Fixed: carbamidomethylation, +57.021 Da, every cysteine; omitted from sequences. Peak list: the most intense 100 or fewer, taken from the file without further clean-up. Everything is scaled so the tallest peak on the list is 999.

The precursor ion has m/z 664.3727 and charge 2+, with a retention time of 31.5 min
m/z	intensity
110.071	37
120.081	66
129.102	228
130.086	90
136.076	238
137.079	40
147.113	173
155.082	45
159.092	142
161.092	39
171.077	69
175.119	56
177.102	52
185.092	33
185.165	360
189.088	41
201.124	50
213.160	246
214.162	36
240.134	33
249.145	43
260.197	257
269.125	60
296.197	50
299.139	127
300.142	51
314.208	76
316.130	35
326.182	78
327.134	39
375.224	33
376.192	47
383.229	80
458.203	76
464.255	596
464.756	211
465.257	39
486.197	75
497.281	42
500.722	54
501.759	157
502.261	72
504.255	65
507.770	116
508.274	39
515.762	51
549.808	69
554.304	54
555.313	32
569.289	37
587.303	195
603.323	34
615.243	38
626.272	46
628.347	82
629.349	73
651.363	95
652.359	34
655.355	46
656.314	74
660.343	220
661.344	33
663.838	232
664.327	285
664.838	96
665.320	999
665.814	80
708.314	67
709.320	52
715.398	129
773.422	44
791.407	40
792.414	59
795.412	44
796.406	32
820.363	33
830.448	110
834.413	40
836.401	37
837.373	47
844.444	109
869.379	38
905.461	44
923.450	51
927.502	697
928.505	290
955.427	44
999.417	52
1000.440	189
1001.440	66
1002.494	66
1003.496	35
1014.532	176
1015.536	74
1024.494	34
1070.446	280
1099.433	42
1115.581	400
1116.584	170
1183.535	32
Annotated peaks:
  927.502 y(10)
  464.255 y(10)++
  1115.581 y(12)
  185.165 a(2)
  928.505 y(10) isotope
  213.160 b(2)
  660.343 y(7)
  464.756 y(10)++ isotope
  1014.532 y(11)
  1116.584 y(12) isotope
  507.770 y(11)++
  830.448 y(9)
  383.229 b(4)-H2O
  314.208 b(3)
  1015.536 y(11) isotope
  504.255 y(5)
  175.119 y(1)
  296.197 b(3)-H2O
  376.192 y(4)
  773.422 y(8)
  508.274 y(11)++ isotope
  465.257 y(10)++ 2nd isotope
  214.162 b(2) isotope
  603.323 y(6)
  661.344 y(7) isotope
Call: LVTSPGLGVQGSGR (99%)
Elemental formula: C56H98N18O19
Monoisotopic mass: 1326.7256 Da
Precursor mass error: +4.0 ppm
Bond coverage: 10 of 13
Protein: Immunoglobulin-like and fibronectin type III domain-containing protein 1 (Igfn1, Q3KNY0)
Location: 1031-1044
Taxon: Mus musculus
Measured neutral mass: 1326.731 Da

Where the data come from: The sample derives from Mus musculus. Sample conditions: material: primary myoblasts; genotype: floxed control (Tnf flox); time: 2 days differentiation; extract: nuclear protein fraction. Proteolysis: trypsin. Data were collected with HCD fragmentation on Orbitrap Exploris 480.